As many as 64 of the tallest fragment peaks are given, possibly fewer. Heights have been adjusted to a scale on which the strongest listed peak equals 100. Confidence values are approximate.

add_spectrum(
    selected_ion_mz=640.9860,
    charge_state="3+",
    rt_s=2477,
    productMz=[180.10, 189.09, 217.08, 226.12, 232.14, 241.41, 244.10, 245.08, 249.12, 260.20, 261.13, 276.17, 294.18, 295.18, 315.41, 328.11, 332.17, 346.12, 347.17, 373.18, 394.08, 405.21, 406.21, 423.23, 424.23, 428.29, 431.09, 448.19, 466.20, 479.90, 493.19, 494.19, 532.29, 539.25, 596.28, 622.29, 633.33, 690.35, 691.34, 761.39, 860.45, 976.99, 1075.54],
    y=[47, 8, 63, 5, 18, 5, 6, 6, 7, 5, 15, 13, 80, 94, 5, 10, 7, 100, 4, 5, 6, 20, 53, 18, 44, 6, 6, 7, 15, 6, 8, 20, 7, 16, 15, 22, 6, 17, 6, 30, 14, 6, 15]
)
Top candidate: LM[Oxidation]AEGGLSASQVAGTGKDGR
Reliability: 99%
Theoretical neutral mass: 1919.9371 Da
Intensity explained: 15%
From protein: Dihydrolipoyllysine-residue succinyltransferase component of 2-oxoglutarate dehydrogenase complex (sucB, Q1LLP8)
Protein positions: 124-143
Organism: Cupriavidus metallidurans
Precursor neutral mass: 1919.936 Da
Ions assigned: 232.14 is y2 | 261.13 is b2 | 332.17 is b3 | 347.17 is y3 | 532.29 is y5 | 633.33 is y6 | 690.35 is y7 | 761.39 is y8 | 860.45 is y9 | 1075.54 is y11

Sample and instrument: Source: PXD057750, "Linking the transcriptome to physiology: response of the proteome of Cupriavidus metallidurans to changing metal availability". The sample is from Cupriavidus metallidurans CH34. The sample: medium: Tris-buffered mineral salt medium with sodium gluconate. Protein cleavage by trypsin. Peptides were fragmented with HCD and the spectra were recorded on Orbitrap Exploris 480.